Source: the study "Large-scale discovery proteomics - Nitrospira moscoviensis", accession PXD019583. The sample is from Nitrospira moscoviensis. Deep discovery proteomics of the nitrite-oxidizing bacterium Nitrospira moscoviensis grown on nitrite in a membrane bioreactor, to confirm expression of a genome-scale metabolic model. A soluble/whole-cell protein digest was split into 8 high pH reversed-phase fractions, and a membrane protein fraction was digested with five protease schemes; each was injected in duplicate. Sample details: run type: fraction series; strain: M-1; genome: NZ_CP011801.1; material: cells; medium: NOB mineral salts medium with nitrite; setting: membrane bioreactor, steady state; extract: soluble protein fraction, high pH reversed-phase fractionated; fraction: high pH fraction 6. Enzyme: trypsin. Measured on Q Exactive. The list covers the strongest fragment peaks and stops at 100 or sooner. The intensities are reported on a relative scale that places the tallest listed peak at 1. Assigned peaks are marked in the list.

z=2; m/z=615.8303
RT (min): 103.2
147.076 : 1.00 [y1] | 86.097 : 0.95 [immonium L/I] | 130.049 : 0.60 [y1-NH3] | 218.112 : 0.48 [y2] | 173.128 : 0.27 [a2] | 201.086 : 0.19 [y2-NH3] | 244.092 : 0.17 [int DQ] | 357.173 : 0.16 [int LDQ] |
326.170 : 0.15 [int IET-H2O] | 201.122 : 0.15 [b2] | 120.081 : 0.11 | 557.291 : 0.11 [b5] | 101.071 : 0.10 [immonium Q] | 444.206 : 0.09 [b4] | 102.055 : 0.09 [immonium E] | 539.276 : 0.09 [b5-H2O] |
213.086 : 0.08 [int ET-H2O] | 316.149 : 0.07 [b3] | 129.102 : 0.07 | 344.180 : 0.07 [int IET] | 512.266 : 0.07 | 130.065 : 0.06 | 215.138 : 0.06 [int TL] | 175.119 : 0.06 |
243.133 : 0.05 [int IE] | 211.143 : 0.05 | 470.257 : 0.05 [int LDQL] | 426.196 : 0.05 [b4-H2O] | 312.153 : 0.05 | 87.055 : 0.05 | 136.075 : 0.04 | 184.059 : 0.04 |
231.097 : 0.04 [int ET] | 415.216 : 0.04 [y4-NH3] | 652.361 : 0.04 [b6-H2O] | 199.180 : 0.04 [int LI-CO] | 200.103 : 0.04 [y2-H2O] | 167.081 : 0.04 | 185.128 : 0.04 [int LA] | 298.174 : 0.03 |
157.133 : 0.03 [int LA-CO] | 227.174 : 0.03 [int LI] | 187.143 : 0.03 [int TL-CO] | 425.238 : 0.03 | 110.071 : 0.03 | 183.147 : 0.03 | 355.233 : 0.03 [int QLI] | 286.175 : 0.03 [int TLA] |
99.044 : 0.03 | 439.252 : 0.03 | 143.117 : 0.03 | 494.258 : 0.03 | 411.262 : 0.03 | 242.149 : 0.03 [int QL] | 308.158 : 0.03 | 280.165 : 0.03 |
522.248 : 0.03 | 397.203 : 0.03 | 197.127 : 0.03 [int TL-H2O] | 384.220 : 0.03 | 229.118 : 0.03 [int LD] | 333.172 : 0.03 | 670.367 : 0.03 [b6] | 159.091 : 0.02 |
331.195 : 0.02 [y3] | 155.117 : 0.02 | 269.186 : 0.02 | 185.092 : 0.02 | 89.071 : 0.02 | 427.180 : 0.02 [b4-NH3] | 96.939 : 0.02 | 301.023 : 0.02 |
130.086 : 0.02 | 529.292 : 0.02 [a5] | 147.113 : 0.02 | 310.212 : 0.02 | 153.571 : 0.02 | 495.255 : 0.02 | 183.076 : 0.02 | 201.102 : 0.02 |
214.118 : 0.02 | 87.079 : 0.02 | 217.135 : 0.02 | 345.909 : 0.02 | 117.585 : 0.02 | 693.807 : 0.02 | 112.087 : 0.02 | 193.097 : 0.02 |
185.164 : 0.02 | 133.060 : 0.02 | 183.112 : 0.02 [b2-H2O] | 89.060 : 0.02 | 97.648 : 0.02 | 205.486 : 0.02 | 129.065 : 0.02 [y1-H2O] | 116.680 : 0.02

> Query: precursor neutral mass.
Result 1229.646 Da; calc: (m/z − 1.00728) × 2.

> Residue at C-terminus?
Q, that is, glutamine.

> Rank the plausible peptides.
SLDQLIETLAQ
How sure: near certain
Close rivals: nothing close

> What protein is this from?
Chlorite dismutase (cld1, A0A0K2GA28), residues 287 to 297.

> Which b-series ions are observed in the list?
b2, b3, b4, b5 and b6.